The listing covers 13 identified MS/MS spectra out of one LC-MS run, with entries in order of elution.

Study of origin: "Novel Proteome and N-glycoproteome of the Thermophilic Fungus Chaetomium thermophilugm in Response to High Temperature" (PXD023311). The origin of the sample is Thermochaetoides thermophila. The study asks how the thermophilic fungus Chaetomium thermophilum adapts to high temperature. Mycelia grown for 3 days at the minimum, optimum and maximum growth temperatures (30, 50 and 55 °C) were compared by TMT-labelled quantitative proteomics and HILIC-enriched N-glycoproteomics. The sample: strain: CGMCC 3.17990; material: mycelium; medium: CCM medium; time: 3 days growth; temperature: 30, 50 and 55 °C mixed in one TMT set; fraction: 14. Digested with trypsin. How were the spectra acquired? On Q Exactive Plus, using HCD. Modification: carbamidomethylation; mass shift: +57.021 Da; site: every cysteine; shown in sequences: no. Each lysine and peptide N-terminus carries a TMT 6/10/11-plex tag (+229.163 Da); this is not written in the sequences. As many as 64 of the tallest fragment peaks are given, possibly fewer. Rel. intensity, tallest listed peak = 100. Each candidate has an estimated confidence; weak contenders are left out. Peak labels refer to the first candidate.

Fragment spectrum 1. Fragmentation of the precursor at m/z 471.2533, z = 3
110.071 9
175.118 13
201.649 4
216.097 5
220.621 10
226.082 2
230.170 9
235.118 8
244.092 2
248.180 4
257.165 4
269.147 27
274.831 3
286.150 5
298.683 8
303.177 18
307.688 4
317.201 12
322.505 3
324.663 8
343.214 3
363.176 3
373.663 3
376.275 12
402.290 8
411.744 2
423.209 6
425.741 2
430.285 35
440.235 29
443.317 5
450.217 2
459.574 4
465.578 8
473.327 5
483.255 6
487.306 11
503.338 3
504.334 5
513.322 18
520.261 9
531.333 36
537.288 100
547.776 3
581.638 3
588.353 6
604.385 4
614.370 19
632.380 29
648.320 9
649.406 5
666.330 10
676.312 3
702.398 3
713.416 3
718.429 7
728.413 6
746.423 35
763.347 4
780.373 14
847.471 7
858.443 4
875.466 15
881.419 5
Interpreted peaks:
| m/z | ion |
|---|---|
| 175.118 | y1 +R |
| 303.177 | y2 +Q |
| 440.235 | y3 +H |
| 220.621 | y3^2 |
| 537.288 | y4 +P |
| 269.147 | y4^2 |
| 666.330 | y5 +E |
| 780.373 | y6 +N |
| 881.419 | y7 +T |
| 317.201 | b1 +S |
| 430.285 | b2 +I |
| 531.333 | b3 +T |
| 632.380 | b4 +T |
| 746.423 | b5 +N |
| 875.466 | b6 +E |
| 286.150 | y2-NH3 |
| 423.209 | y3-NH3 |
| 520.261 | y4-NH3 |
| 648.320 | y5-H2O |
| 324.663 | y5-H2O^2 |
| 763.347 | y6-NH3 |
| 513.322 | b3-H2O |
| 614.370 | b4-H2O |
| 728.413 | b5-H2O |
| 858.443 | b6-NH3 |
| 402.290 | a2 |
| 503.338 | a3 |
| 604.385 | a4 |
| 718.429 | a5 |
| 847.471 | a6 |
| 465.578 | precursor-NH3^3 |
| 216.097 | int TN |
| 226.082 | int NE-H2O |
| 235.118 | int PH |
| 244.092 | int NE |
| 363.176 | int PHQ |
| 110.071 | imm H |
| 230.170 | intact tag |
Best hit: SITTNEPHQR
How sure: very high
Also possible: -

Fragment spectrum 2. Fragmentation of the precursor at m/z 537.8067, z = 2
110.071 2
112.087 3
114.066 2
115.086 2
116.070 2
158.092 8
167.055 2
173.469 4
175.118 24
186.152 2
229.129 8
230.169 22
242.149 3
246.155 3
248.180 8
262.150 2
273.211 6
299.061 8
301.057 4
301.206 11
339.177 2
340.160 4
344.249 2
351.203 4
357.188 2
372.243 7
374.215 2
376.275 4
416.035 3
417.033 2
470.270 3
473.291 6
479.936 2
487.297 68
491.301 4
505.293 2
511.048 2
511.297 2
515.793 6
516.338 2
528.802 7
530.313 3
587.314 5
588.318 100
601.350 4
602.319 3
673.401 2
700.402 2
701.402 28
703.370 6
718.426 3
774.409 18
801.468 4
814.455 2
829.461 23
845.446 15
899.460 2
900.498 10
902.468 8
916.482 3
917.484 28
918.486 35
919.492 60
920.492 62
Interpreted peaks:
| m/z | ion |
|---|---|
| 175.118 | y1 +R |
| 246.155 | y2 +A |
| 374.215 | y3 +Q |
| 487.297 | y4 +L |
| 602.319 | y5 +D |
| 703.370 | y6 +T |
| 774.409 | y7 +A |
| 301.206 | b1 +A |
| 372.243 | b2 +A |
| 473.291 | b3 +T |
| 588.318 | b4 +D |
| 701.402 | b5 +L |
| 829.461 | b6 +Q |
| 900.498 | b7 +A |
| 158.092 | y1-NH3 |
| 229.129 | y2-NH3 |
| 357.188 | y3-NH3 |
| 470.270 | y4-NH3 |
| 273.211 | a1 |
| 344.249 | a2 |
| 673.401 | a5 |
| 801.468 | a6 |
| 528.802 | precursor-H2O^2 |
| 242.149 | int LQ |
| 112.087 | imm R-NH3 |
| 230.169 | intact tag |
Best hit: AATDLQAR
How sure: very high
Also possible: -

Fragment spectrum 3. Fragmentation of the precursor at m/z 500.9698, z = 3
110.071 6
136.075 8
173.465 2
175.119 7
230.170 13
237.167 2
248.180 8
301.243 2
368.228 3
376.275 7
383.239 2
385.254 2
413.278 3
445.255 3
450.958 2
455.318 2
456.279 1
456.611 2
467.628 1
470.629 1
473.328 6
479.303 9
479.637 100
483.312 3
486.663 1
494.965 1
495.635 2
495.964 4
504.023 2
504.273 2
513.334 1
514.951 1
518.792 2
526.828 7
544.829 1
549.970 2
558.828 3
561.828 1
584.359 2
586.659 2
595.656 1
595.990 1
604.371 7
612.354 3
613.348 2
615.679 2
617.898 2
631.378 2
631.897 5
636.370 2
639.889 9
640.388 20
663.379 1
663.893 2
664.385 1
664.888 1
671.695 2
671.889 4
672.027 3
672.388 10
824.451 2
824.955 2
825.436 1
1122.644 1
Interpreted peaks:
| m/z | ion |
|---|---|
| 175.119 | y1 +R |
| 385.254 | y3 +PL |
| 483.312 | b3 +PGV |
| 612.354 | b4 +E |
| 558.828 | b6^2 +M(+15.99)K |
| 663.893 | b8^2 +PL |
| 368.228 | y3-NH3 |
| 455.318 | a3 |
| 584.359 | a4 |
| 479.637 | precursor-CH4SO^3 |
| 494.965 | precursor-H2O^3 |
| 230.170 | intact tag |
Best hit: PGVEM(+15.99)KPLR
How sure: high
Also possible: -

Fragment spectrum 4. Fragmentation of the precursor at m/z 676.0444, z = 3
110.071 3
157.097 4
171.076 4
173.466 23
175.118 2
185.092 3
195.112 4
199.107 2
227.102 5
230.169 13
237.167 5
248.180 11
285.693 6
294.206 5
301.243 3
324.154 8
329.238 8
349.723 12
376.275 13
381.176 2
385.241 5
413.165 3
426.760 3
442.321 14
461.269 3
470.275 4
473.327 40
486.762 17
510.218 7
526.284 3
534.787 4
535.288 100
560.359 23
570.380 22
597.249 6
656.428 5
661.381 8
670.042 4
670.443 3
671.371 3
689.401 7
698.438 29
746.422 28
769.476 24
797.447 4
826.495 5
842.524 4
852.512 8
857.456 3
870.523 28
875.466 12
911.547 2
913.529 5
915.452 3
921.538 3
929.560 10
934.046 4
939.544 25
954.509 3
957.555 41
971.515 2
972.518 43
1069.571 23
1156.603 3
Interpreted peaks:
| m/z | ion |
|---|---|
| 376.275 | y1 +K |
| 473.327 | y2 +P |
| 237.167 | y2^2 |
| 560.359 | y3 +S |
| 689.401 | y4 +E |
| 746.422 | y5 +G |
| 875.466 | y6 +E |
| 972.518 | y7 +P |
| 486.762 | y7^2 |
| 1069.571 | y8 +P |
| 535.288 | y8^2 |
| 1156.603 | y9 +S |
| 329.238 | b1 +V |
| 442.321 | b2 +L |
| 570.380 | b3 +Q |
| 698.438 | b4 +Q |
| 769.476 | b5 +A |
| 870.523 | b6 +T |
| 957.555 | b7 +S |
| 857.456 | y6-H2O |
| 954.509 | y7-H2O |
| 526.284 | y8-H2O^2 |
| 852.512 | b6-H2O |
| 939.544 | b7-H2O |
| 301.243 | a1 |
| 670.443 | a4 |
| 842.524 | a6 |
| 929.560 | a7 |
| 670.042 | precursor-H2O^3 |
| 157.097 | int SP-CO |
| 185.092 | int SP |
| 195.112 | int PP |
| 199.107 | int PE-CO |
| 227.102 | int PE |
| 324.154 | int PPE |
| 381.176 | int PPEG |
| 413.165 | int PEGE |
| 510.218 | int PPEGE |
| 597.249 | int PPEGES |
| 230.169 | intact tag |
Best hit: VLQQATSPPEGESPK
How sure: very high
Also possible: -

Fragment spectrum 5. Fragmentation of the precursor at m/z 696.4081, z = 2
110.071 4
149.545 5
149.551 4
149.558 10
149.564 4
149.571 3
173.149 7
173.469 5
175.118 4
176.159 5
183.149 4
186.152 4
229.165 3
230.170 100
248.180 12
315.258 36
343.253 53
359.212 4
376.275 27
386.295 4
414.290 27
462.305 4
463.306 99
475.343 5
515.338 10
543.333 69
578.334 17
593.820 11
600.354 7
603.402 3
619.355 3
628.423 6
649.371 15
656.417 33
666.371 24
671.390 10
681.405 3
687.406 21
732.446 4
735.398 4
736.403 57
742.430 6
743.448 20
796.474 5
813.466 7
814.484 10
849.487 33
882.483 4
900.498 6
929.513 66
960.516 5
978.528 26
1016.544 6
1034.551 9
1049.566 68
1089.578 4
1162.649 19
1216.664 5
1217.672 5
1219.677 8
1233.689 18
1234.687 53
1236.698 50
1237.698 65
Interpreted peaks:
| m/z | ion |
|---|---|
| 376.275 | y1 +K |
| 463.306 | y2 +S |
| 578.334 | y3 +D |
| 649.371 | y4 +A |
| 736.403 | y5 +S |
| 849.487 | y6 +I |
| 978.528 | y7 +E |
| 1049.566 | y8 +A |
| 343.253 | b1 +I |
| 414.290 | b2 +A |
| 543.333 | b3 +E |
| 656.417 | b4 +I |
| 743.448 | b5 +S |
| 814.484 | b6 +A |
| 929.513 | b7 +D |
| 1016.544 | b8 +S |
| 960.516 | y7-H2O |
| 796.474 | b6-H2O |
| 315.258 | a1 |
| 386.295 | a2 |
| 515.338 | a3 |
| 628.423 | a4 |
| 687.406 | precursor-H2O^2 |
| 230.170 | intact tag |
Best hit: IAEISADSK
How sure: very high
Also possible: -
Further peaks fit a co-eluting peptide: SSPVAAASPPEMEQVK/3 at m/z 696.05, with y2 475.343, b4 600.354, y3 603.402, b5 671.390, y4 732.446, b6 742.430, b7 813.466, b8 900.498, y7 1089.578

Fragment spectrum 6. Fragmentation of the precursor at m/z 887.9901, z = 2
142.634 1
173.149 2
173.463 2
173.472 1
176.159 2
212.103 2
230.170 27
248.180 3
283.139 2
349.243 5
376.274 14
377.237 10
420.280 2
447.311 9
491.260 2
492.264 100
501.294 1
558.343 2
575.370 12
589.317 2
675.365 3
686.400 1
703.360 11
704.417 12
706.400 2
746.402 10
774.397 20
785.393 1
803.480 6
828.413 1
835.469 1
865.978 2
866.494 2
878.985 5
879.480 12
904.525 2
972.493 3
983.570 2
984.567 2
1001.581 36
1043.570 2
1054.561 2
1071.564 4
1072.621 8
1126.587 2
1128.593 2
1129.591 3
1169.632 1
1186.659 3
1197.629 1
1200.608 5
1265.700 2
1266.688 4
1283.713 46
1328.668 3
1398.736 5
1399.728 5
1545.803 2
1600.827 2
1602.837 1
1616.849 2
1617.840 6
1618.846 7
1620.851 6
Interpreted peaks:
| m/z | ion |
|---|---|
| 376.274 | y1 +K |
| 447.311 | y2 +A |
| 575.370 | y3 +Q |
| 704.417 | y4 +E |
| 803.480 | y5 +V |
| 904.525 | y6 +T |
| 1001.581 | y7 +P |
| 501.294 | y7^2 |
| 1072.621 | y8 +A |
| 1186.659 | y9 +N |
| 1283.713 | y10 +P |
| 1398.736 | y11 +D |
| 377.237 | b1 +F |
| 492.264 | b2 +D |
| 589.317 | b3 +P |
| 703.360 | b4 +N |
| 774.397 | b5 +A |
| 972.493 | b7 +PT |
| 1071.564 | b8 +V |
| 1200.608 | b9 +E |
| 1328.668 | b10 +Q |
| 558.343 | y3-NH3 |
| 686.400 | y4-H2O |
| 983.570 | y7-H2O |
| 1169.632 | y9-NH3 |
| 1265.700 | y10-H2O |
| 1266.688 | y10-NH3 |
| 349.243 | a1 |
| 675.365 | a4 |
| 746.402 | a5 |
| 1043.570 | a8 |
| 878.985 | precursor-H2O^2 |
| 879.480 | precursor-NH3^2 |
| 212.103 | int PN |
| 283.139 | int PNA |
| 230.170 | intact tag |
| 984.567 | y7-H2O iso1 |
| 1399.728 | y11 iso1 |
Best hit: FDPNAPTVEQAK
How sure: very high
Also possible: -

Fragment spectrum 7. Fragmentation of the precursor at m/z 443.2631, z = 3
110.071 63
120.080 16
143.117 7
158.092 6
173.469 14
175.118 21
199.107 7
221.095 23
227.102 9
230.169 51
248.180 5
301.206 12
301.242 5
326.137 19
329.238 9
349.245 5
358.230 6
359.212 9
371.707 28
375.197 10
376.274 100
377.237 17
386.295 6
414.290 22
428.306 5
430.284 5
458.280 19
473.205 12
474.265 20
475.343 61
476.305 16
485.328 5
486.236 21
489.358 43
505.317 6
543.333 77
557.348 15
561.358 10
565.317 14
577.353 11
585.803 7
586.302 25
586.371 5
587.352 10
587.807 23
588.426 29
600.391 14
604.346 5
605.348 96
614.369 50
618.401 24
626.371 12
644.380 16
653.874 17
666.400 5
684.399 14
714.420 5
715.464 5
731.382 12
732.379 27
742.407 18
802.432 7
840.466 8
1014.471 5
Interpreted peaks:
| m/z | ion |
|---|---|
| 175.118 | y1 +R |
| 375.197 | y3 +AE |
| 474.265 | y4 +V |
| 587.352 | y5 +L |
| 684.399 | y6 +P |
| 359.212 | b1 +E |
| 458.280 | b2 +V |
| 557.348 | b3 +V |
| 644.380 | b4 +S |
| 158.092 | y1-NH3 |
| 626.371 | b4-H2O |
| 430.284 | a2 |
| 230.169 | intact tag |
Best hit: EVVSPLVAER
How sure: high
Also possible: -

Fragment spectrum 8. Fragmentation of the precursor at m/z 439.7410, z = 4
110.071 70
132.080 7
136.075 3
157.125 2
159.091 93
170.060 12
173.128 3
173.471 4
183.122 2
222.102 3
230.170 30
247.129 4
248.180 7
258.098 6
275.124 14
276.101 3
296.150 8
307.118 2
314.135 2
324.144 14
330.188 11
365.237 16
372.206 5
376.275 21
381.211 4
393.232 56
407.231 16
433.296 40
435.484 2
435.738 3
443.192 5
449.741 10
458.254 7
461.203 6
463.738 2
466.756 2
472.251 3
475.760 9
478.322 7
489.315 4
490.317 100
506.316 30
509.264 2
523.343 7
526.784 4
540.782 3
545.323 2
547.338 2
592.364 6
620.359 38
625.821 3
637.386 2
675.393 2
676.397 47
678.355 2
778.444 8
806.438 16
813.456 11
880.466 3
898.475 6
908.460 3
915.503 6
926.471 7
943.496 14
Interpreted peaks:
| m/z | ion |
|---|---|
| 376.275 | y1 +K |
| 433.296 | y2 +G |
| 490.317 | y3 +G |
| 676.397 | y4 +W |
| 813.456 | y5 +H |
| 407.231 | y5^2 |
| 475.760 | y6^2 +H |
| 625.821 | y8^2 +NW |
| 393.232 | b1 +Y |
| 506.316 | b2 +L |
| 620.359 | b3 +N |
| 806.438 | b4 +W |
| 943.496 | b5 +H |
| 472.251 | b5^2 |
| 540.782 | b6^2 +H |
| 330.188 | y4-NH3^2 |
| 926.471 | b5-NH3 |
| 463.738 | b5-NH3^2 |
| 365.237 | a1 |
| 478.322 | a2 |
| 592.364 | a3 |
| 778.444 | a4 |
| 915.503 | a5 |
| 435.484 | precursor-NH3^4 |
| 247.129 | int HH-CO |
| 275.124 | int HH |
| 296.150 | int WH-CO |
| 324.144 | int WH |
| 461.203 | int WHH |
| 110.071 | imm H |
| 136.075 | imm Y |
| 159.091 | imm W |
| 230.170 | intact tag |
| 435.738 | precursor-NH3^4 iso1 |
Best hit: YLNWHHWGGK
How sure: very high
Also possible: -

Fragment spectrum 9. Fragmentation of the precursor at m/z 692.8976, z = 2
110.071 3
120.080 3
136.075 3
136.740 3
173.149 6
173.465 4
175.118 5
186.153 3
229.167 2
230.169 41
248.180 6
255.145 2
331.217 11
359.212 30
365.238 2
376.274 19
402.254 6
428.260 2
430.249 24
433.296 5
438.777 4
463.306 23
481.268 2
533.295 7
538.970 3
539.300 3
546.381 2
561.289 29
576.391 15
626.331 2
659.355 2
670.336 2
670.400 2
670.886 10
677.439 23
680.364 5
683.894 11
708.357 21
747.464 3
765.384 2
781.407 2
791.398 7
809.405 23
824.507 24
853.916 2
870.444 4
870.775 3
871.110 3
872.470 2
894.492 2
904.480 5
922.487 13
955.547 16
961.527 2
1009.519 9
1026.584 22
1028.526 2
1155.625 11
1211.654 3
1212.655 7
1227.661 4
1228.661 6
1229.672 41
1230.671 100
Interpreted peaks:
| m/z | ion |
|---|---|
| 376.274 | y1 +K |
| 463.306 | y2 +S |
| 576.391 | y3 +L |
| 677.439 | y4 +T |
| 824.507 | y5 +F |
| 955.547 | y6 +M |
| 1026.584 | y7 +A |
| 359.212 | b1 +E |
| 430.249 | b2 +A |
| 561.289 | b3 +M |
| 708.357 | b4 +F |
| 809.405 | b5 +T |
| 922.487 | b6 +L |
| 1009.519 | b7 +S |
| 791.398 | b5-H2O |
| 904.480 | b6-H2O |
| 331.217 | a1 |
| 402.254 | a2 |
| 533.295 | a3 |
| 680.364 | a4 |
| 781.407 | a5 |
| 894.492 | a6 |
| 683.894 | precursor-H2O^2 |
| 120.080 | imm F |
| 230.169 | intact tag |
Best hit: EAMFTLSK
How sure: very high
Also possible: -

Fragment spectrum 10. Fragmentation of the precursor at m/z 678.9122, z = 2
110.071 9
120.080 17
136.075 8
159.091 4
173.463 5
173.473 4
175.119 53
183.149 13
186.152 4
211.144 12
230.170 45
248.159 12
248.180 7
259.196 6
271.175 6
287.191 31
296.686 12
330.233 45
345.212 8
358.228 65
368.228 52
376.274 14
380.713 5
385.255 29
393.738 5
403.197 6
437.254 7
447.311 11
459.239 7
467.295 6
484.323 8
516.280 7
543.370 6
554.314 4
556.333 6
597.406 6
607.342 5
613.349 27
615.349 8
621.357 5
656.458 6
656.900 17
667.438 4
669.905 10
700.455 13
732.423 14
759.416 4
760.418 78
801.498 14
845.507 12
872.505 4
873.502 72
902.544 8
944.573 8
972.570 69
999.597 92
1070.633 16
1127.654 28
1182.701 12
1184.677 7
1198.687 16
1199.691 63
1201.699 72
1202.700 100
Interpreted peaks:
| m/z | ion |
|---|---|
| 175.119 | y1 +R |
| 385.255 | y3 +PI |
| 484.323 | y4 +V |
| 597.406 | y5 +I |
| 801.498 | y7 +GF |
| 902.544 | y8 +T |
| 999.597 | y9 +P |
| 1070.633 | y10 +A |
| 287.191 | b1 +G |
| 358.228 | b2 +A |
| 556.333 | b4 +PT |
| 613.349 | b5 +G |
| 760.418 | b6 +F |
| 873.502 | b7 +I |
| 972.570 | b8 +V |
| 1182.701 | b10 +PI |
| 271.175 | y2-NH3 |
| 368.228 | y3-NH3 |
| 467.295 | y4-NH3 |
| 259.196 | a1 |
| 330.233 | a2 |
| 732.423 | a6 |
| 845.507 | a7 |
| 944.573 | a8 |
| 669.905 | precursor-H2O^2 |
| 183.149 | int PI-CO |
| 211.144 | int PI |
| 403.197 | int PTGF |
| 516.280 | int PTGFI |
| 615.349 | int PTGFIV |
| 120.080 | imm F |
| 230.170 | intact tag |
Best hit: GAPTGFIVPIR
How sure: very high
Also possible: -

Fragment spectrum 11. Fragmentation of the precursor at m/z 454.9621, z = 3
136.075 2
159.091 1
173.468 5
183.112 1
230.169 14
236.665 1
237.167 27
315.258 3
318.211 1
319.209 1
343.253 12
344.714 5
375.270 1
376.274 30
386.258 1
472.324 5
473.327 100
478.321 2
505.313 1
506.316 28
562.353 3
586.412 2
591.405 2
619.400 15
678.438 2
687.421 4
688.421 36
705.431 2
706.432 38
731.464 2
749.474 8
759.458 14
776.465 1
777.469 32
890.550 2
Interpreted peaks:
| m/z | ion |
|---|---|
| 376.274 | y1 +K |
| 473.327 | y2 +P |
| 237.167 | y2^2 |
| 586.412 | y3 +L |
| 343.253 | b1 +L |
| 506.316 | b2 +Y |
| 619.400 | b3 +I |
| 706.432 | b4 +S |
| 777.469 | b5 +A |
| 890.550 | b6 +L |
| 688.421 | b4-H2O |
| 759.458 | b5-H2O |
| 315.258 | a1 |
| 478.321 | a2 |
| 591.405 | a3 |
| 678.438 | a4 |
| 749.474 | a5 |
| 136.075 | imm Y |
| 230.169 | intact tag |
Best hit: LYISALPK
How sure: very high
Also possible: -

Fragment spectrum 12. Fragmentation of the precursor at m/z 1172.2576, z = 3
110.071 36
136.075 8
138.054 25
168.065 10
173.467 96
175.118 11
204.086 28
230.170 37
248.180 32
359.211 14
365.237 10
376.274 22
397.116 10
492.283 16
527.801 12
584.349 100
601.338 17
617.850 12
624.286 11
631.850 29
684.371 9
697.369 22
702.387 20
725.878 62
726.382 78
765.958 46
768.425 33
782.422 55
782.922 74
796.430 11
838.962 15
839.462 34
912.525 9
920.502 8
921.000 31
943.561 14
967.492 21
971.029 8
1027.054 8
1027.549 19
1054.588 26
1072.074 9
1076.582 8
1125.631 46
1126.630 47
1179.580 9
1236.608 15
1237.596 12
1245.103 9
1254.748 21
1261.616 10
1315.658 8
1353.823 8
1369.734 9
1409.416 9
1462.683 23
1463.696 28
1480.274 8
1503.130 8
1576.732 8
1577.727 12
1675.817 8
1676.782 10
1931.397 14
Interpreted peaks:
| m/z | ion |
|---|---|
| 175.118 | y1 +R |
| 584.349 | y6 |
| 796.430 | y8 +PD |
| 967.492 | y10 +GN |
| 1179.580 | y12 +PD |
| 1462.683 | y15 +PEG |
| 1576.732 | y16 +N |
| 1675.817 | y17 +V |
| 359.211 | b1 +E |
| 601.338 | b3 +LE |
| 702.387 | b4 +T |
| 912.525 | b6 +PL |
| 1054.588 | b8 +AA |
| 1125.631 | b9 +A |
| 631.850 | b10^2 +H |
| 697.369 | b11^2 +M |
| 725.878 | b12^2 +G |
| 782.422 | b13^2 +L |
| 838.962 | b14^2 +I |
| 920.502 | b15^2 +Y |
| 1027.054 | b17^2 +VN |
| 684.371 | b4-H2O |
| 110.071 | imm H |
| 136.075 | imm Y |
| 230.170 | intact tag |
| 726.382 | b12^2 iso1 |
| 782.922 | b13^2 iso1 |
| 1027.549 | b17^2 iso1 |
| 1126.630 | b9 iso1 |
| 1463.696 | y15 iso1 |
| 1577.727 | y16 iso1 |
Best hit: ELETPLAAAHMGLIYVNPEGPDGNPDPVAAAR
How sure: very high
Also possible: -

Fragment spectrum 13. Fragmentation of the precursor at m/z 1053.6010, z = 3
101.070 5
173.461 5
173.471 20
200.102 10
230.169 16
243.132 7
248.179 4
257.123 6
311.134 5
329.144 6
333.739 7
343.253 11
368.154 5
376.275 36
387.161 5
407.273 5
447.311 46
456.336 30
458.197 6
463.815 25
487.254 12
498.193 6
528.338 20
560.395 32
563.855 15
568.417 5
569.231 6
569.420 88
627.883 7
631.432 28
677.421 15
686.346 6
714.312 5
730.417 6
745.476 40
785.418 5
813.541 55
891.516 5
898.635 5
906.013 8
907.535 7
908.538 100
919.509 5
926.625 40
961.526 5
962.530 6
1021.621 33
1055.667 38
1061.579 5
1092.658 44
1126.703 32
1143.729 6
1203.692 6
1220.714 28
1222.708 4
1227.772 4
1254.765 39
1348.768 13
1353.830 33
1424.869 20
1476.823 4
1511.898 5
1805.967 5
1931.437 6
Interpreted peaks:
| m/z | ion |
|---|---|
| 376.275 | y1 +K |
| 447.311 | y2 +A |
| 560.395 | y3 +L |
| 631.432 | y4 +A |
| 745.476 | y5 +N |
| 908.538 | y6 +Y |
| 1021.621 | y7 +I |
| 1092.658 | y8 +A |
| 1220.714 | y9 +Q |
| 1348.768 | y10 +Q |
| 1476.823 | y11 +Q |
| 1805.967 | y15 |
| 343.253 | b1 +L |
| 456.336 | b2 +L |
| 569.420 | b3 +L |
| 813.541 | b5 +PF |
| 926.625 | b6 +L |
| 1055.667 | b7 +E |
| 1126.703 | b8 +A |
| 1254.765 | b9 +Q |
| 1353.830 | b10 +V |
| 1424.869 | b11 +A |
| 1511.898 | b12 +S |
| 891.516 | y6-NH3 |
| 1203.692 | y9-NH3 |
| 898.635 | a6 |
| 200.102 | int AQ |
| 243.132 | int LE |
| 257.123 | int QQ |
| 311.134 | int EAQ-H2O |
| 329.144 | int EAQ |
| 387.161 | int SGNQ |
| 487.254 | int PFLE |
| 686.346 | int PFLEAQ |
| 101.070 | imm Q |
| 230.169 | intact tag |
Best hit: LLLPFLEAQVASGNQQQAIYNALAK
How sure: very high
Also possible: -